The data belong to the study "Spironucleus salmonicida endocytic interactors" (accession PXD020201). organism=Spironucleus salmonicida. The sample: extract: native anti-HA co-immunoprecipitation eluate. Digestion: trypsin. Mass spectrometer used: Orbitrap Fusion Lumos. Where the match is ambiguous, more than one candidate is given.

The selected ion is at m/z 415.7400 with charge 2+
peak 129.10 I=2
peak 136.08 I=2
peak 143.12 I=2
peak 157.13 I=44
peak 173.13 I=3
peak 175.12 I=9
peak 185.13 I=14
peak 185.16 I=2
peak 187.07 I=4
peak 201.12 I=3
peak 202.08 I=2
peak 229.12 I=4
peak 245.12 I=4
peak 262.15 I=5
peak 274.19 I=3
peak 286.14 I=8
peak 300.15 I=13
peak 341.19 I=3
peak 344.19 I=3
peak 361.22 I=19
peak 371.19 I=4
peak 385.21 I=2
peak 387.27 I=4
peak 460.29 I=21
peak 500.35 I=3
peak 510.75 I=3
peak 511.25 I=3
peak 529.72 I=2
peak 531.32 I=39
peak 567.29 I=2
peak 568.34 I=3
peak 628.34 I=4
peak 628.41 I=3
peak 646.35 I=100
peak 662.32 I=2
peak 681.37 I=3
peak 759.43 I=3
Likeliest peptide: ALDAVVSR, probability 99%
Modifications: none; Elemental formula: C35H63N11O12; Theoretical neutral mass: 829.4658 Da; Explained intensity: 87%; Backbone bonds with an ion: 7 of 7; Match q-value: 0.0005; Source protein: Spastin (SS50377_10813, V6LWK8); Location: 70-77
Ions assigned:
646.35  y6
157.13  a2
531.32  y5
460.29  y4
361.22  y3
185.13  b2
300.15  b3
175.12  y1
286.14  int(DAV)
262.15  y2
245.12  y2-NH3
229.12  int(LD)
371.19  b4
628.34  y6-H2O
187.07  int(DA)
344.19  y3-NH3
759.43  y7
201.12  int(LD-CO)
385.21  int(DAVV)